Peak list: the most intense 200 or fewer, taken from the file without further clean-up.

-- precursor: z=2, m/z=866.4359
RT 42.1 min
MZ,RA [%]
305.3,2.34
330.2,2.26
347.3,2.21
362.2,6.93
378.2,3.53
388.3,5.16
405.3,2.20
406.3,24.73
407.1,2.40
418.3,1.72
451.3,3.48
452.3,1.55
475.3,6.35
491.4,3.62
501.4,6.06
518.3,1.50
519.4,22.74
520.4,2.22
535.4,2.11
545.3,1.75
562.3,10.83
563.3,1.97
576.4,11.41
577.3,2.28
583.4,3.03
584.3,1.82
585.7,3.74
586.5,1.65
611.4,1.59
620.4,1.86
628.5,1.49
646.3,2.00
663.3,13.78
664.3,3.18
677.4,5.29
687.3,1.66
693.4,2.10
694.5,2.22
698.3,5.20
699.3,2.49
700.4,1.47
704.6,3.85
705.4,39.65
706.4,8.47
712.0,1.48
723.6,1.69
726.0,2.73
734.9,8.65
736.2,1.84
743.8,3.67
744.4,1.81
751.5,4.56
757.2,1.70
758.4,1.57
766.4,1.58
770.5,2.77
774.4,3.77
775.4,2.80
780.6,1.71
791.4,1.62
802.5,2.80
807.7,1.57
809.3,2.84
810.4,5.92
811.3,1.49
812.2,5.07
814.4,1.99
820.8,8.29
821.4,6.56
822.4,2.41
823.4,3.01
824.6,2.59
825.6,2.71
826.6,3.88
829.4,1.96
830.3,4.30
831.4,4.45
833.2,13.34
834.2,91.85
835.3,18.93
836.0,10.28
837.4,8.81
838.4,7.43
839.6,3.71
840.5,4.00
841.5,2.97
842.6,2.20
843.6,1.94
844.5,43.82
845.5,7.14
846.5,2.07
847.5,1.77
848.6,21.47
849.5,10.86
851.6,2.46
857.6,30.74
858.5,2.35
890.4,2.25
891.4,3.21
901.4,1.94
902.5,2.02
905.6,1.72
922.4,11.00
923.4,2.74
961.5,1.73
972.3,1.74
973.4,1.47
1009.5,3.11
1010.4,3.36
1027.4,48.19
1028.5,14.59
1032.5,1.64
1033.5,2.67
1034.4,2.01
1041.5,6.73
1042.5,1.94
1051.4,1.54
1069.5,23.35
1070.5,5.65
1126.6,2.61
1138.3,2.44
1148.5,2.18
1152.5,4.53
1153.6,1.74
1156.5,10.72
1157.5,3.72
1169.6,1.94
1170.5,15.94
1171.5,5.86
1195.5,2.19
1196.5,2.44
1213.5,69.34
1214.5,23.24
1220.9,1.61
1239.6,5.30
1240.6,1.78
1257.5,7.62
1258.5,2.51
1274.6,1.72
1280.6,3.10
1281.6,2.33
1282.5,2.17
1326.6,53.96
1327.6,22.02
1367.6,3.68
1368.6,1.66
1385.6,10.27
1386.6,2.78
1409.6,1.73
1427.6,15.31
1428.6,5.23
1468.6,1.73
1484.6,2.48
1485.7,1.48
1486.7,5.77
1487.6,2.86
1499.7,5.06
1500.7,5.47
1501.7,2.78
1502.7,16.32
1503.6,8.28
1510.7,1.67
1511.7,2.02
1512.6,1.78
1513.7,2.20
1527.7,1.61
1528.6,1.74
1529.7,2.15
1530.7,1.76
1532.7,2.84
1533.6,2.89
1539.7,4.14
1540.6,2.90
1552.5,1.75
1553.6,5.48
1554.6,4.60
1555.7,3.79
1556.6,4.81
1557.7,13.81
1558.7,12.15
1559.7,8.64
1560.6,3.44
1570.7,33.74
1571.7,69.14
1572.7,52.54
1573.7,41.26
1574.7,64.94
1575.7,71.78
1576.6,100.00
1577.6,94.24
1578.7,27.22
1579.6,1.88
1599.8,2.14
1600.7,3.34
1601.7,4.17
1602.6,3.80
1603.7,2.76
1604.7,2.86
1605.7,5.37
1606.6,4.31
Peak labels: 347.3 y3 +TAR | 475.3 y4 +Q | 562.3 y5 +S | 663.3 y6 +T | 810.4 y7 +F | 1027.4 y9 +C[Carbamidomethyl]G | 1156.5 y10 +E | 1213.5 y11 +G | 1326.6 y12 +L | 406.3 b1 +[TMTpro]-T | 519.4 b2 +L | 576.4 b3 +G | 705.4 b4 +E | 922.4 b6 +C[Carbamidomethyl]G | 1069.5 b7 +F | 1170.5 b8 +T | 1257.5 b9 +S | 1385.6 b10 +Q | 1486.7 b11 +T | 1557.7 b12 +A | 646.3 y6-NH3 | 1009.5 y9-H2O | 1010.4 y9-NH3 | 1195.5 y11-H2O | 1196.5 y11-NH3 | 501.4 b2-H2O | 1152.5 b8-H2O | 1239.6 b9-H2O | 1367.6 b10-H2O | 1539.7 b12-H2O | 378.2 a1 | 491.4 a2 | 677.4 a4 | 837.4 a5 | 857.6 precursor-H2O 2+ | 407.1 b1 isotope | 520.4 b2 isotope | 563.3 y5 isotope | 577.3 b3 isotope | 664.3 y6 isotope | 706.4 b4 isotope | 811.3 y7 isotope | 923.4 b6 isotope | 1028.5 y9 isotope | 1070.5 b7 isotope | 1153.6 b8-H2O isotope | 1157.5 y10 isotope | 1171.5 b8 isotope | 1214.5 y11 isotope | 1240.6 b9-H2O isotope | 1258.5 b9 isotope | 1327.6 y12 isotope | 1386.6 b10 isotope | 1487.6 b11 isotope | 1558.7 b12 isotope
Candidates: {"[TMTpro]-TLGEC[Carbamidomethyl]GFTSQTAR": "probable"}
Modifications: a TMTpro tag on the N-terminus and carbamidomethylation on C5; Formula: C66[13C]7H119N19[15N]2O25S; Error: -0.6 ppm; Share of listed intensity explained: 35%; Bonds covered: 11 of 12; Measured neutral mass: 1730.857 Da; Order not fixed by the main ion series: C5-G6

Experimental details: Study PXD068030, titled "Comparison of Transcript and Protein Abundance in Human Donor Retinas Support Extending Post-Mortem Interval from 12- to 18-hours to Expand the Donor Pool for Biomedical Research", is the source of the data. The analysed material came from Homo sapiens. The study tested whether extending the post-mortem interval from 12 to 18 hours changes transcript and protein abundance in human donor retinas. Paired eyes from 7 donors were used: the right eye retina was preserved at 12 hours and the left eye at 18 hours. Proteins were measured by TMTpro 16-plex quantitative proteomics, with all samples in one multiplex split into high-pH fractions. Enzyme: trypsin. Acquired on Orbitrap Eclipse with CID. Fragment tolerance: 0.5 m/z.